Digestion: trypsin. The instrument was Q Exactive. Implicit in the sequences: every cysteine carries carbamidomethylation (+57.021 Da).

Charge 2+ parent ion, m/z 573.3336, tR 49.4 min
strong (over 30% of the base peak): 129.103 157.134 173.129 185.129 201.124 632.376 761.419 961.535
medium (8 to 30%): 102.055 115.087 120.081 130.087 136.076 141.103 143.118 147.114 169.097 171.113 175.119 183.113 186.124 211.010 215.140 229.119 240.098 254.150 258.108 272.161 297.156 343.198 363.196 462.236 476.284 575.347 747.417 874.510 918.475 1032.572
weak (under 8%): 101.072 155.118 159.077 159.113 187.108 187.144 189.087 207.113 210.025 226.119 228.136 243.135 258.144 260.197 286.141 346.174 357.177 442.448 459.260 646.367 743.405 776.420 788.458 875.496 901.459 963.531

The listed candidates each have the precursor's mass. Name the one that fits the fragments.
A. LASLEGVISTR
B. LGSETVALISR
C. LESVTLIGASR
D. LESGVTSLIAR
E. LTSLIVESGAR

The peptide is LASLEGVISTR (A).

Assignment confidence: 99%
Fragment assignments: 102.055 immonium E, 157.134 a2, 159.077 AS internal, 173.129 SL-28 internal, 175.119 y1, 183.113 SL-18 internal, 185.129 b2, 189.087 ST internal, 201.124 SL internal, 215.140 LE-28 internal, 243.135 LE internal, 254.150 b3-18, 272.161 b3, 286.141 EGV internal, 346.174 y3-17, 363.196 y3, 459.260 y4-17, 476.284 y4, 575.347 y5, 632.376 y6, 743.405 y7-18, 761.419 y7, 961.535 y9, 1032.572 y10